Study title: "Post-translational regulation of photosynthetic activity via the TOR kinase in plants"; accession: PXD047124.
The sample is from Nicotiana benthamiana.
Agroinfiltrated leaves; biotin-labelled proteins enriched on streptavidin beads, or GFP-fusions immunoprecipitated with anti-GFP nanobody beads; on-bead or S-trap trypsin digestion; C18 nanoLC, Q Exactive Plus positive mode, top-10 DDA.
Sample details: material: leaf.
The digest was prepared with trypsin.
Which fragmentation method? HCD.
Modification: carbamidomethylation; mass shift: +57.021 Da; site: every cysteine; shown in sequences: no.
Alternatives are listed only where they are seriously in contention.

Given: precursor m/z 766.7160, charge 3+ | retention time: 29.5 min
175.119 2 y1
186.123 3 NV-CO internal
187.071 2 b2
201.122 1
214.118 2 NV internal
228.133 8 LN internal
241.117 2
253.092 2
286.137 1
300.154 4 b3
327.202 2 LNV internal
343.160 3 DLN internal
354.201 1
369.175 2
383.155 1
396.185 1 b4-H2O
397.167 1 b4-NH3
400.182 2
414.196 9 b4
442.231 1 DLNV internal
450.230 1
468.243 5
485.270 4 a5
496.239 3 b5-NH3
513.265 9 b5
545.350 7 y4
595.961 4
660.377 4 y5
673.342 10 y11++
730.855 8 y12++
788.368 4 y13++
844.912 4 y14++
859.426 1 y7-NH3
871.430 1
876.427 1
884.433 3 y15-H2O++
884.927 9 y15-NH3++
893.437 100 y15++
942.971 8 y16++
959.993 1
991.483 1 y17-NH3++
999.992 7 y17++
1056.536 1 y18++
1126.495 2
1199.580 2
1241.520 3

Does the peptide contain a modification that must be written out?
None.

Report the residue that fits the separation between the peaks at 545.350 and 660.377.
The interval measures 115.027 and matches aspartate (D), residue mass 115.027.

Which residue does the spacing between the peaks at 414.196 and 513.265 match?
The gap is 99.069, which matches valine (V), residue mass 99.068.

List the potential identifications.
ADLNVPLDDNQNITDDTRIR [0.99]

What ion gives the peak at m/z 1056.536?
The peak at m/z 1056.536 belongs to y18++, i.e. the last 18 residues (LNVPLDDNQNITDDTRIR), charge 2+.

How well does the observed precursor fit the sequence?
theoretical_mz=766.7155; error=+0.6 ppm.

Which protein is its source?
Phosphoglycerate kinase, chloroplastic (Q42961, Nicotiana tabacum), residues 98 to 117; number of other genes with the same peptide: 3.

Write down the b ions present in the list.
b2, b3, b4 and b5.